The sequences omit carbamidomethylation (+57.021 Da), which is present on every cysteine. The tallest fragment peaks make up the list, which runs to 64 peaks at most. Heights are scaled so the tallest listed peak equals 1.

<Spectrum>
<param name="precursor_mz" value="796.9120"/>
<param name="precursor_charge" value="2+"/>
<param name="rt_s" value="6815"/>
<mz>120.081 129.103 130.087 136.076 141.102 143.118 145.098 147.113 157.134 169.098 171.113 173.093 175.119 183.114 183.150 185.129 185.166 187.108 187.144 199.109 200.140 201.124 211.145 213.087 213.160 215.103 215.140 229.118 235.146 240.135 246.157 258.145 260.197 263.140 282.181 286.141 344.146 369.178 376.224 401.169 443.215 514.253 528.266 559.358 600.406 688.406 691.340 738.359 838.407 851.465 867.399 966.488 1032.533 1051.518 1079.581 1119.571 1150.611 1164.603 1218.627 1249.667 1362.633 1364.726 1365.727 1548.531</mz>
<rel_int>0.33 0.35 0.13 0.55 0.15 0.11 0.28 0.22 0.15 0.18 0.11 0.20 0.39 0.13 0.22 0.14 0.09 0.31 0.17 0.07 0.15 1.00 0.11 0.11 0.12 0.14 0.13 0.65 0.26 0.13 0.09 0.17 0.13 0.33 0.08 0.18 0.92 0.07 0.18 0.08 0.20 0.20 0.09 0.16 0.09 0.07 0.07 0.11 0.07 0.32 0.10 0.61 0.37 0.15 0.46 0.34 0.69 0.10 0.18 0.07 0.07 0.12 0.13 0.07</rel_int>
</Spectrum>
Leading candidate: DLDVAIDYESLIAR [almost certain, 99%]
Molecular formula: C70H113N17O25
Monoisotopic mass: 1591.8094 Da
Mass error: +0.1 ppm
Matched intensity: 55%
Bond coverage: 10 of 13
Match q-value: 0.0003
Observed mass: 1591.809 Da
Order not shown by the fragments: D1-L2, S10-I12
What each peak is: 175.119 -> y1, 246.157 -> y2, 559.358 -> y5, 688.406 -> y6, 851.465 -> y7, 966.488 -> y8, 1079.581 -> y9, 1150.611 -> y10, 1249.667 -> y11, 1364.726 -> y12, 229.118 -> b2, 344.146 -> b3, 443.215 -> b4, 514.253 -> b5, 201.124 -> a2, 143.118 -> internal VA-CO, 157.134 -> internal AI-CO, 171.113 -> internal VA, 185.129 -> internal AI, 187.108 -> internal DV-CO, 215.103 -> internal DV, 286.141 -> internal DVA, 136.076 -> immonium Y, 1365.727 -> y12 isotope

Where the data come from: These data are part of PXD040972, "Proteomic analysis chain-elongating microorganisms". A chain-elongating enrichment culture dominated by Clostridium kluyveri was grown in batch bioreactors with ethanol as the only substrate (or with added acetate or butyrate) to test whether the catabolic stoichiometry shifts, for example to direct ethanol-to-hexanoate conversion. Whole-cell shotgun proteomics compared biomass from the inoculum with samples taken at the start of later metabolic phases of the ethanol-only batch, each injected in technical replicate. The sample: organism: Clostridium kluyveri-dominated enrichment culture; material: cell pellet; medium: mineral medium. Enzymatic digestion was performed using trypsin. Instrument and fragmentation method: Q Exactive, HCD.